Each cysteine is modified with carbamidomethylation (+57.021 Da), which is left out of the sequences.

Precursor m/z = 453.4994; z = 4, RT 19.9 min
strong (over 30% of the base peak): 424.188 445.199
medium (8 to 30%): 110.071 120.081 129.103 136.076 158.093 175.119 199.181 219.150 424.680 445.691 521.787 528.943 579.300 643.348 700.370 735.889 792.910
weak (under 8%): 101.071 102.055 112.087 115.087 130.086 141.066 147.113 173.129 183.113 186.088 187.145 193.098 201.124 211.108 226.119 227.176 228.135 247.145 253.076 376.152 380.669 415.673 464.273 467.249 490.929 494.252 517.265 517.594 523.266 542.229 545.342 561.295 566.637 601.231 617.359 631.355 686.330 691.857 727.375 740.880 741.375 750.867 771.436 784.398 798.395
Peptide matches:
#1 IINANKDDRPEGLSLR: high
Modifications: none; Theoretical neutral mass: 1809.9697 Da; Precursor mass error: -0.7 ppm; Observed mass: 1809.968 Da; Residues the ladder does not order: P10-E11, G12-L15
Annotated peaks:
102.055: E immonium
112.087: R-NH3 immonium
158.093: y(1)-NH3
175.119: y(1)
199.181: a(2)
227.176: b(2)
464.273: y(8)^2+
467.249: y(12)^3+
490.929: y(13)^3+
521.787: y(9)^2+
528.943: y(14)^3+
545.342: y(5)
566.637: y(15)^3+
579.300: y(10)^2+
643.348: y(11)^2+
691.857: y(12)-NH3^2+
700.370: y(12)^2+
727.375: y(13)-NH3^2+
735.889: y(13)^2+
771.436: y(7)
784.398: y(14)-NH3^2+
792.910: y(14)^2+

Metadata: Sample from Mus musculus. Conditions of this sample: material: blood plasma. Digestion protease: trypsin. For these spectra the fragmentation method was HCD.